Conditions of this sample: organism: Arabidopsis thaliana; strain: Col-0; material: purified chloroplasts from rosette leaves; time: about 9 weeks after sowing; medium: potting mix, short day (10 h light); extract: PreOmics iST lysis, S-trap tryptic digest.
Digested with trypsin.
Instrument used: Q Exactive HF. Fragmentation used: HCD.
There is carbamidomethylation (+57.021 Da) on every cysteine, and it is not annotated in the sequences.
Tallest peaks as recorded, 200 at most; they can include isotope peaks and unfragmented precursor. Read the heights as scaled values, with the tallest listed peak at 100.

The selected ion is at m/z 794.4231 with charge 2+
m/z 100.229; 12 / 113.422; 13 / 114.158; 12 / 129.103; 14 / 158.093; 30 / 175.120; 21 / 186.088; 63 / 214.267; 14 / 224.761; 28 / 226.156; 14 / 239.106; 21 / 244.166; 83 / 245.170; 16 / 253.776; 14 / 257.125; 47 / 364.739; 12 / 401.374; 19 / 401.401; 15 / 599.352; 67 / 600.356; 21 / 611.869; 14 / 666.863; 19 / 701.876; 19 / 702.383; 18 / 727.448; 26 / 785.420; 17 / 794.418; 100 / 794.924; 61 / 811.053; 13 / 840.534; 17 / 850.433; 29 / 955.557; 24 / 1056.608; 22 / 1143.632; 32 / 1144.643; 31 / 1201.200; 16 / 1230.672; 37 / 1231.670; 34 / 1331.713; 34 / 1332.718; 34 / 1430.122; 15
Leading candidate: NAATSSTDLKPVVER, probability 99%
Calculated monoisotopic mass: 1586.8264 Da
Precursor error: +3.3 ppm
Share of listed intensity explained: 67%
Bonds covered: 10 of 14
Order taken from the database: N1-A2, P11-E14
Marked peaks:
| m/z | ion |
|---|---|
| 794.418 | parent^2 |
| 599.352 | y5 |
| 186.088 | b2 |
| 794.924 | parent^2 isotope |
| 257.125 | b3 |
| 1230.672 | y11 |
| 1332.718 | y12 isotope |
| 1231.670 | y11 isotope |
| 1331.713 | y12 |
| 1143.632 | y10 |
| 1144.643 | y10 isotope |
| 158.093 | a2 |
| 727.448 | y6 |
| 955.557 | y8 |
| 1056.608 | y9 |
| 600.356 | y5 isotope |
| 175.120 | y1 |
| 701.876 | y13^2 |
| 702.383 | y13^2 isotope |
| 785.420 | parent-H2O^2 |
| 840.534 | y7 |
| 226.156 | internal KP |